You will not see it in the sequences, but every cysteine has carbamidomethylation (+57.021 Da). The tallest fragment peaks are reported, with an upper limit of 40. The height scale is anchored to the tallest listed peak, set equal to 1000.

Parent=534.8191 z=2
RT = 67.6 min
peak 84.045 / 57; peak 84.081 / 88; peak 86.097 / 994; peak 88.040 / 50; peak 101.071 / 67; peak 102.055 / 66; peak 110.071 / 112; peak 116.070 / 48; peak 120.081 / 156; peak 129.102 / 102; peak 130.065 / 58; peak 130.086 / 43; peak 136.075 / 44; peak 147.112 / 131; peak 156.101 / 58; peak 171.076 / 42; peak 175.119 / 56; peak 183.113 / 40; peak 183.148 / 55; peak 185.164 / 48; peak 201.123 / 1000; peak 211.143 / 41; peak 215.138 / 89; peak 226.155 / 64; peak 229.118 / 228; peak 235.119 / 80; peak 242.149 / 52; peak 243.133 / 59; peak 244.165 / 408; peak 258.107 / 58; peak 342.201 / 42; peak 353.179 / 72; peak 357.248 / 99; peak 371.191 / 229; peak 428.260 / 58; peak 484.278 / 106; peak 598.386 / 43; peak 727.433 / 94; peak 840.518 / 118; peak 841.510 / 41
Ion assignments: 147.11 is y1; 244.17 is y2; 357.25 is y3; 598.39 is y5; 727.43 is y6; 840.52 is y7; 229.12 is b2; 342.20 is b3; 129.10 is y1-H2O; 130.09 is y1-NH3; 226.16 is y2-H2O; 88.04 is a1; 201.12 is a2; 183.15 is internal LP-CO; 211.14 is internal LP; 215.14 is internal LE-CO; 242.15 is internal QI; 243.13 is internal LE; 258.11 is internal EQ; 353.18 is internal LEQ-H2O; 371.19 is internal LEQ; 484.28 is internal ILEQ; 84.05 is E-H2O immonium; 84.08 is K-NH3 immonium; 86.10 is L/I immonium; 101.07 is Q immonium; 102.06 is E immonium
Best candidate: DILEQILPK - almost certain
Modified residues: none
Calculated monoisotopic mass: 1067.6227 Da
Share of listed intensity explained: 84%
Bonds covered: 6 of 8
Protein match: Dolichol-phosphate mannosyltransferase subunit 1 (PTTT1_LOCUS54530, A0A8J9SJG5)
Residues: 169-177

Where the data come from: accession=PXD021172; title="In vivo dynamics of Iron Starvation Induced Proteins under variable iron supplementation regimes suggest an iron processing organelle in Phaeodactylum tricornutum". Species: Phaeodactylum tricornutum. Sample details: material: cells. The digesting enzyme was trypsin. Instrument for these spectra: Q Exactive Plus.